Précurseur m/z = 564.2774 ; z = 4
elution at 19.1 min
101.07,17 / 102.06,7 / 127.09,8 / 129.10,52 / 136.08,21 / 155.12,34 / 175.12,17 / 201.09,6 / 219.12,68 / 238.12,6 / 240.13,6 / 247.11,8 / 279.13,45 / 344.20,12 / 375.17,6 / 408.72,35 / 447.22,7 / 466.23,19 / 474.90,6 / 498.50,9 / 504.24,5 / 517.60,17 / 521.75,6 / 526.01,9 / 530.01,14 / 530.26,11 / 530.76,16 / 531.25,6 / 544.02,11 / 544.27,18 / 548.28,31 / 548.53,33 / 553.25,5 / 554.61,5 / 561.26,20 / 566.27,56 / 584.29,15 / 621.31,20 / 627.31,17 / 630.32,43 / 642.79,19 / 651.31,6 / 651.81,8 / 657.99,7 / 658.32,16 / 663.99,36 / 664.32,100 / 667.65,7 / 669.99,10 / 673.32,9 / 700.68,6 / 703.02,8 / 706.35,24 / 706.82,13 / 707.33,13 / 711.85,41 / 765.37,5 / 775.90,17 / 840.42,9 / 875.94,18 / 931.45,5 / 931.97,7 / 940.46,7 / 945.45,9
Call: M[Oxidation]VQEAEKYKAEDEVQRER
Est. probability: 99%
Molecular formula: C93H152N28O35S
Monoisotopic mass: 2253.0696 Da
Mass error: +4.8 ppm
Bond coverage: 14 of 17
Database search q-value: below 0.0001
Source protein: Heat shock 70 kDa protein 1A (HSPA1A, P0DMV8)
Fragment ions:
| m/z | ion |
|---|---|
| 101.07 | imm(Q) |
| 102.06 | imm(E) |
| 136.08 | imm(Y) |
| 175.12 | y1 |
| 201.09 | internal-EA |
| 219.12 | a2 |
| 247.11 | b2 |
| 344.20 | y5(2+) |
| 375.17 | b3 |
| 408.72 | y6(2+) |
| 466.23 | y7(2+) |
| 474.90 | y11(3+) |
| 517.60 | y12(3+) |
| 521.75 | y8-H2O(2+) |
| 530.76 | y8(2+) |
| 548.28 | precursor-CH4SO(4+) |
| 548.53 | precursor-CH4SO(4+)+i |
| 566.27 | y9(2+) |
| 584.29 | y14(3+) |
| 627.31 | y15(3+) |
| 630.32 | y10(2+) |
| 669.99 | y16(3+) |
| 703.02 | y17(3+) |
| 711.85 | y11(2+) |
| 775.90 | y12(2+) |
| 840.42 | y13(2+) |
| 875.94 | y14(2+) |
| 931.45 | b8-CH4SO |
| 940.46 | y15(2+) |

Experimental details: Source species: Homo sapiens. The sample: treatment: untreated. The proteins had been digested by trypsin. Run on Orbitrap Exploris 240, fragmented with HCD.